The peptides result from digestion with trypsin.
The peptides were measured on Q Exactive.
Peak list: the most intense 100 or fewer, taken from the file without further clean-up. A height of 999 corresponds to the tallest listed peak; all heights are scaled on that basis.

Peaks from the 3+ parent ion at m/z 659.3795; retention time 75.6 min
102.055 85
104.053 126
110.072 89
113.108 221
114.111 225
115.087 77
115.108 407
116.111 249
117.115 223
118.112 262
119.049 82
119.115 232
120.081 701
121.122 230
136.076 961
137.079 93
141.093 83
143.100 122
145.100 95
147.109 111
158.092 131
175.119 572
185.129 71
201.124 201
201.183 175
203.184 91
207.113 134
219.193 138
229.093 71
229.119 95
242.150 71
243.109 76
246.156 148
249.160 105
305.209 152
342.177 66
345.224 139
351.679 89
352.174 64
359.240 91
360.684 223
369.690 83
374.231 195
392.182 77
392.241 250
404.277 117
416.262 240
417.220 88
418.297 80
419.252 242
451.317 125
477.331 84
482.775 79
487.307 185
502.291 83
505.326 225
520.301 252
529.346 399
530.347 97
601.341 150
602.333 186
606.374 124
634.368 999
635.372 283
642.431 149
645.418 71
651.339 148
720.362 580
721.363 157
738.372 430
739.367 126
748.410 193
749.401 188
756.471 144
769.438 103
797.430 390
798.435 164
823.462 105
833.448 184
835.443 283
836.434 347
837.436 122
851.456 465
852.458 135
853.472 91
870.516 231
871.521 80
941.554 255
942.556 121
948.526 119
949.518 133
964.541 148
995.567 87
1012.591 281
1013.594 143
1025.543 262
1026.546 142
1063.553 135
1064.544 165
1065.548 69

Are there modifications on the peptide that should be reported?
Yes, the peptide is modified: an iTRAQ 8-plex tag on the N-terminus.

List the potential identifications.
1. (itraq8)-NTMSLLAANNLLAGLR [high, 99%]

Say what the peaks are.
175.119  y1
345.224  y3
416.262  y4
529.346  y5
642.431  y6
756.471  y7
870.516  y8
941.554  y9
1012.591  y10
419.252  b1
520.301  b2
651.339  b3
738.372  b4
851.456  b5
964.541  b6
158.092  y1-NH3
995.567  y10-NH3
502.291  b2-H2O
720.362  b4-H2O
833.448  b5-H2O
823.462  a5
242.150  internal-LAG
342.177  internal-NNL
104.053  Imm-M
113.108  tag reporter
114.111  tag reporter
115.108  tag reporter
116.111  tag reporter
117.115  tag reporter
118.112  tag reporter
119.115  tag reporter
121.122  tag reporter
530.347  y5 13C
721.363  b4-H2O 13C
852.458  b5 13C
871.521  y8 13C
942.556  y9 13C
1013.594  y10 13C
Probably mixed in: (itraq8)-SLEYLDLSFNQIAR (3+), giving y2 246.156, y3 359.240, b2 505.326, y5 601.341, b3 634.368, y6 748.410, b4 797.430, y7 835.443, y8 948.526, b6 1025.543, y9 1063.553